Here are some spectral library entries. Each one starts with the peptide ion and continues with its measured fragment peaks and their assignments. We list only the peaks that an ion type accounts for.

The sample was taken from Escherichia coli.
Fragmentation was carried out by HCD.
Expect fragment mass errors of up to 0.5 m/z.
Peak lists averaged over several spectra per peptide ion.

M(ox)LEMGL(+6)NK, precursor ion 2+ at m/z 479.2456
```text
[233.2:1.00] [a2]
[243.1:0.33] [b2-H2O or y2-H2O]
[261.1:0.20] [b2 or y2]
[372.2:0.29] [b3-H2O]
[380.4:0.16] [y3]
[390.3:0.30] [b3]
[437.4:0.75] [y4]
[470.6:0.58] [p-H2O^2]
[560.3:0.25] [b5-H2O]
[568.4:0.80] [y5]
[697.4:0.58] [y6]
[810.4:0.40] [y7]
```
Match confidence: 0.99